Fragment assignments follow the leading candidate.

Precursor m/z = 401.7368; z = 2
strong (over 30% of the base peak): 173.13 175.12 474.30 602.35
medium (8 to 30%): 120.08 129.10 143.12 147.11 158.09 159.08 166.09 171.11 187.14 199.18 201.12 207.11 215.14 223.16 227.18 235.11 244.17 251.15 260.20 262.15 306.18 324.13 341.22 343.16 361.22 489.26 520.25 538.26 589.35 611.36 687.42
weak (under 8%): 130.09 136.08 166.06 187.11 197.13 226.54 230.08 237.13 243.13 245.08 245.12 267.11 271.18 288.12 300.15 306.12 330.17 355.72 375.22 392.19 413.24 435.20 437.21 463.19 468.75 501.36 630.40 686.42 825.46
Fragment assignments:
173.13  a2
602.35  y5
341.22  internal LLN
129.10  y1-18
343.16  internal LND
260.20  y2
201.12  b2
147.11  y1
489.26  y4
130.09  y1-17
375.22  y3
Sequence: SLLNDLK - fairly confident; else TVIDNLK - doubtful
The fragments do not clearly separate these candidates.
PTMs: none
Molecular formula: C35H63N9O12
Explained intensity: 33%
Protein's organism: Fervidobacterium pennivorans
Residues whose order the peaks leave open: S1-L2

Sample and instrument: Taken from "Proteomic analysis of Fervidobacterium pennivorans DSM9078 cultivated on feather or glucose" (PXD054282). The specimen is from Fervidobacterium pennivorans DSM 9078. Proteolytic enzyme: trypsin. Instrument | Orbitrap Exploris 480.